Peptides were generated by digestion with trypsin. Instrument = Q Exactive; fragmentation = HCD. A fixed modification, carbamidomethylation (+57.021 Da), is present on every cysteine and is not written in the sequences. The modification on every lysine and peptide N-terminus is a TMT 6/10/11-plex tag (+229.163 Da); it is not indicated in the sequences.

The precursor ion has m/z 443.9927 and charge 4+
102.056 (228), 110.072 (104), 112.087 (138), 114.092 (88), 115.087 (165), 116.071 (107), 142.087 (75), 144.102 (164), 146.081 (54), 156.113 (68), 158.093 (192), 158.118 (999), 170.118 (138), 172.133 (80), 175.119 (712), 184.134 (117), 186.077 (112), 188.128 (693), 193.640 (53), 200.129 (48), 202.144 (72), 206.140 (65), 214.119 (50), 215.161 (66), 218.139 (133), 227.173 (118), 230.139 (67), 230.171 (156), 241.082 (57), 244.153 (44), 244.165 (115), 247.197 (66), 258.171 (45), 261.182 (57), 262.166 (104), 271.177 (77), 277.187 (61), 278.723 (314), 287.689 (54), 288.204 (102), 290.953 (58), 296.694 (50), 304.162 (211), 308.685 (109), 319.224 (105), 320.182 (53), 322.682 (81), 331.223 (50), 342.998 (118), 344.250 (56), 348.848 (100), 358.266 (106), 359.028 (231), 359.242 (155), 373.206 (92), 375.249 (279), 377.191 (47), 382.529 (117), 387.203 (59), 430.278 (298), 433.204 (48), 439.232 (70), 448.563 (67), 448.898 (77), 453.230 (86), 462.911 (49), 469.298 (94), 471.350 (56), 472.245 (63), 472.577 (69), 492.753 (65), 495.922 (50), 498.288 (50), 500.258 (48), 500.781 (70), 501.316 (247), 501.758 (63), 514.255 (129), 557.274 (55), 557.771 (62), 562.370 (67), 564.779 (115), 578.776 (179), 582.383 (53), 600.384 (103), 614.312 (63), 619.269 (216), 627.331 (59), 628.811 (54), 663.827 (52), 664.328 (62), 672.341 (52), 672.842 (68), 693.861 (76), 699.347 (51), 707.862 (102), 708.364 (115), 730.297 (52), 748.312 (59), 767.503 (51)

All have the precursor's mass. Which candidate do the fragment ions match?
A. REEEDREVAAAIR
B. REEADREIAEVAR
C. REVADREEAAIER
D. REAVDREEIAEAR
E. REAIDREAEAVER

Choice A (REEEDREVAAAIR). Match counts for b and y ions: 16 for A, 3 for B, 3 for C, 2 for D and 3 for E.

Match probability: 0.99
Annotated peaks: 102.06: imm. E, 112.09: imm. R-NH3, 158.09: y_1-NH3, 175.12: y_1, 193.64: b_1++, 214.12: internal-AAA, 230.17: whole tag, 271.18: y_2-NH3, 288.20: y_2, 322.68: b_3++, 348.85: b_6+++, 359.24: y_3, 387.20: b_4++, 430.28: y_4, 448.56: b_9+++, 448.90: b_9+++ iso1, 472.25: b_10+++, 472.58: b_10+++ iso1, 495.92: b_11+++, 498.29: b_2-NH3, 500.78: y_9++, 501.32: y_5, 514.26: b_6-NH3++, 578.78: b_7-NH3++, 600.38: y_6, 627.33: b_3-NH3, 663.83: b_9-NH3++, 664.33: b_9-NH3++ iso1, 672.34: b_9++, 672.84: b_9++ iso1, 699.35: b_10-NH3++, 707.86: b_10++, 708.36: b_10++ iso1